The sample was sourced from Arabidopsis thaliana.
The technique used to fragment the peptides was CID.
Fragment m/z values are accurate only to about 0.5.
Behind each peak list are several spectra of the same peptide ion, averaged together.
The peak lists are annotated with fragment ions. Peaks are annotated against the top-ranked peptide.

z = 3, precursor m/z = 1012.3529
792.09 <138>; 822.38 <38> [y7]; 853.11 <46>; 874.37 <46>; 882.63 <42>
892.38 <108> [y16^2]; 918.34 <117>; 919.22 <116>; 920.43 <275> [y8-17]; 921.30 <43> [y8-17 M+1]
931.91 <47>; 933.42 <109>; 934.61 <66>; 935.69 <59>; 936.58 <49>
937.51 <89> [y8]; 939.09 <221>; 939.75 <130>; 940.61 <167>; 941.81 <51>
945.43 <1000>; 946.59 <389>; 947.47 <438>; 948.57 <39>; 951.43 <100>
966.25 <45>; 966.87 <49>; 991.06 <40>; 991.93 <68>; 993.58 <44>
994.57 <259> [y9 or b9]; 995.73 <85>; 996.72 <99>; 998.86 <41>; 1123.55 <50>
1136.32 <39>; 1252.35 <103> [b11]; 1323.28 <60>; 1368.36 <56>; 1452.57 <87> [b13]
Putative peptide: (+28.03)-DAPAES(+79.97)DAEEEAEDDDN(+0.98)EGDDSDNESK(+28.03) (65%); or (+28.03)-DAPAES(+79.97)DAEEEAEDDDNEGDDSDN(+0.98)ESK(+28.03) (25%)
Too few site-determining ions to place the modification firmly.
Protein match: Calreticulin-1 (CRT1, O04151)
Position in protein: 376-402
Organism: Arabidopsis thaliana